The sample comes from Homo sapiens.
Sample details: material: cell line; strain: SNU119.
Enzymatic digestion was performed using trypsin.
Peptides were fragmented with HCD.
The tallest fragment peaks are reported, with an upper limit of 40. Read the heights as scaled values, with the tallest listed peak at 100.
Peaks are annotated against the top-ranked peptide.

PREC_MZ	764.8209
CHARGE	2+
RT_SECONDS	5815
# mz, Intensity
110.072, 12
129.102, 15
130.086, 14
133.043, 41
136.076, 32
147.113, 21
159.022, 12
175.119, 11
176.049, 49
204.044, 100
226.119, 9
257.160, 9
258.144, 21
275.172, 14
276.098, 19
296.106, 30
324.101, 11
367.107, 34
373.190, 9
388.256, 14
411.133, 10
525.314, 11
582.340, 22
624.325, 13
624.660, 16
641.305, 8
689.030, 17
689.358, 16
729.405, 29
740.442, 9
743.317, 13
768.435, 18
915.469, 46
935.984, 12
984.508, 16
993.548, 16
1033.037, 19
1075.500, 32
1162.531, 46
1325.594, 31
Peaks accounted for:
* 147.113 = y1 +K
* 275.172 = y2 +Q
* 388.256 = y3 +I
* 525.314 = y4 +H
* 582.340 = y5 +G
* 729.405 = y6 +F
* 915.469 = y8 +GE
* 1075.500 = y9 +C(+57.02)
* 1162.531 = y10 +S
* 1325.594 = y11 +Y
* 204.044 = b1 +(+43.01)-C(+57.02)
* 367.107 = b2 +Y
* 129.102 = y1-18
* 130.086 = y1-17
* 257.160 = y2-18
* 258.144 = y2-17
* 176.049 = a1
* 411.133 = int YSC(+57.02)
* 110.072 = H immonium
* 133.043 = C(cam) immonium
* 136.076 = Y immonium
Proposed peptides:
* (+43.01)-C(+57.02)YSC(+57.02)GEFGHIQK (very strong, 99%)
Modifications: carbamylation on the N-terminus, carbamidomethylation on C1 and carbamidomethylation on C4
Chemical formula: C64H93N19O21S2
Calculated mass: 1527.6235 Da
Precursor error: +2.5 ppm
Intensity explained: 69%
Cleavages seen: 10 of 11
Precursor neutral mass: 1527.627 Da